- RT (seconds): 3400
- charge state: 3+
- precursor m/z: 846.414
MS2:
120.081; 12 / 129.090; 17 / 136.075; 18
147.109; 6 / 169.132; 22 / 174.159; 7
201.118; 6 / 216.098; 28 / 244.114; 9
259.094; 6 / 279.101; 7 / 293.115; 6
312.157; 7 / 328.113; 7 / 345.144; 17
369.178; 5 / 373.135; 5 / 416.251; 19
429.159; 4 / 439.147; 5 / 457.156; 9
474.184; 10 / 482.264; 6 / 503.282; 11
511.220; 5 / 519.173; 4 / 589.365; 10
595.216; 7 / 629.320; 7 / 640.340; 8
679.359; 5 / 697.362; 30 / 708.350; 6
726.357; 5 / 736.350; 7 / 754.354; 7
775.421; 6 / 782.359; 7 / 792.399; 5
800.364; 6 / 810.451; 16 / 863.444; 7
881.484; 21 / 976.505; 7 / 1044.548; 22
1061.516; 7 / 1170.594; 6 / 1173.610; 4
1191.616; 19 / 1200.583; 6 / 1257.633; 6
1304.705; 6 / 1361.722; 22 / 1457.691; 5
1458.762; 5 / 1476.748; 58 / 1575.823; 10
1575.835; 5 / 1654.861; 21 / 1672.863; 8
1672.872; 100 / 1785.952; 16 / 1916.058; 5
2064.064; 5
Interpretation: TNEEYDLPVN(deam)GLFYAIGHSPATK
ID confidence: 0.99
PTMs: deamidation on N10
Elemental formula: C115H169N27O38
Monoisotopic mass: 2536.2122 Da
Bonds covered: 17 of 22
Labelled peaks: imm. F 120.081, imm. Y 136.075, b2+ 216.098, internal EE 259.094, internal EY 293.115, internal PVN(deam) 312.157, b3-NH3+ 328.113, b3+ 345.144, internal PVN(deam)G 369.178, internal NEE 373.135, y4+ 416.251, b4-NH3+ 457.156, b4+ 474.184, internal PVN(deam)GL 482.264, y5+ 503.282, y6+ 640.340, y7-H2O+ 679.359, y7+ 697.362, y8+ 810.451, y9+ 881.484, y10+ 1044.548, y11-H2O+ 1173.610, y11+ 1191.616, y12+ 1304.705, y13+ 1361.722, y14+ 1476.748, y15+ 1575.823, y16-H2O+ 1654.861, y16+ 1672.872, y17+ 1785.952

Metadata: Proteolysis was carried out with trypsin.